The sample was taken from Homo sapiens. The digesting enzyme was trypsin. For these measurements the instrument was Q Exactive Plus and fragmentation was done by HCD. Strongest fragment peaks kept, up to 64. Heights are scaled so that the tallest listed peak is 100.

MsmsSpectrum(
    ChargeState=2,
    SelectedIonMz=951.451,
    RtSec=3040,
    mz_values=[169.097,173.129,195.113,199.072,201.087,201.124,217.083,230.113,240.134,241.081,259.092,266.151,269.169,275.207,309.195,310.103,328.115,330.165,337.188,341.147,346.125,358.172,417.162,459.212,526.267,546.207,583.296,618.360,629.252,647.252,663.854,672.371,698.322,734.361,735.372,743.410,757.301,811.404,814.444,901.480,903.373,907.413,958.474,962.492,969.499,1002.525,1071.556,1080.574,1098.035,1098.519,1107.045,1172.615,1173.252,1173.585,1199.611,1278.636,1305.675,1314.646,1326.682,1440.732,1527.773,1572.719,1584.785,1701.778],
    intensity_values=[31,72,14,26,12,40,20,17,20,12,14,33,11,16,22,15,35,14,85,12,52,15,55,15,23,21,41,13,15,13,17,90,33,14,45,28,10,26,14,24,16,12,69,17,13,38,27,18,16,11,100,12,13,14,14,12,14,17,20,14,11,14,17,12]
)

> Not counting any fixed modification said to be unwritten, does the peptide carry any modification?
Yes, the peptide has a heavy SILAC label on K16.

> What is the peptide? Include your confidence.
TVEEEDQIFLDGQENK(+8.01)
Estimated probability: 0.99
Competing matches: none close

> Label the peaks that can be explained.
269.169 [y2] | 526.267 [y4] | 583.296 [y5] | 698.322 [y6] | 811.404 [y7] | 958.474 [y8] | 1071.556 [y9] | 1199.611 [y10] | 1314.646 [y11] | 1572.719 [y13] | 1701.778 [y14] | 201.124 [b2] | 330.165 [b3] | 459.212 [b4] | 173.129 [a2]

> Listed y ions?
y2, y4, y5, y6, y7, y8, y9, y10, y11, y13 and y14.